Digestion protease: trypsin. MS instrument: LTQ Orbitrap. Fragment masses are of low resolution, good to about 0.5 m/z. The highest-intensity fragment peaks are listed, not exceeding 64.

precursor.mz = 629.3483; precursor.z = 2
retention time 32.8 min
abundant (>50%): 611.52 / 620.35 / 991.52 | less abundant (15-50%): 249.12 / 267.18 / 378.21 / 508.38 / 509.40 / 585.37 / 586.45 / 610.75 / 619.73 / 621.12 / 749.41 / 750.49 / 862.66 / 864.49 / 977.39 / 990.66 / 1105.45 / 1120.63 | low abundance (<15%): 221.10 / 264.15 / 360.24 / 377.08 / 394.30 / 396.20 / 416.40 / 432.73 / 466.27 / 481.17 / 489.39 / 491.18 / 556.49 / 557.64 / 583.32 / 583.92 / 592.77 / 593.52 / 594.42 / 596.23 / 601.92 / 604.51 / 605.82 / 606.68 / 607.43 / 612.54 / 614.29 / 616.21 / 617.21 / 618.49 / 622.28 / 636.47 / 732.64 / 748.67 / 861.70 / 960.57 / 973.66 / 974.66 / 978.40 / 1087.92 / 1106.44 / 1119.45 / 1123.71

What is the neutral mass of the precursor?
1256.682 Da; that is (m/z − 1.00728) times 2.

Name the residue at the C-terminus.
That is lysine (K).

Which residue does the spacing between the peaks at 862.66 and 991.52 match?
Peak-to-peak difference 128.86; matches glutamate (E), residue mass 129.04.

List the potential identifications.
{"HEEILQNLQK[+6.0201]": "almost certain"}

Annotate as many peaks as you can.
394.30 y3 | 508.38 y4 | 636.47 y5 | 749.41 y6 | 862.66 y7 | 991.52 y8 | 1120.63 y9 | 267.18 b2 | 396.20 b3 | 509.40 b4 | 864.49 b7 | 977.39 b8 | 489.39 b8++ | 1105.45 b9 | 264.15 y2-NH3 | 618.49 y5-H2O | 973.66 y8-H2O | 249.12 b2-H2O | 378.21 b3-H2O | 491.18 b4-H2O | 604.51 b5-H2O | 960.57 b8-NH3 | 481.17 a4 | 620.35 precursor-H2O++ | 978.40 b8 isotope | 1106.44 b9 isotope

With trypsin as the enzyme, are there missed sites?
None were missed.

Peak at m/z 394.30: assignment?
The m/z 394.30 peak is y3, meaning the last 3 residues (LQK), charge 1+.

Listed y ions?
y3, y4, y5, y6, y7, y8 and y9.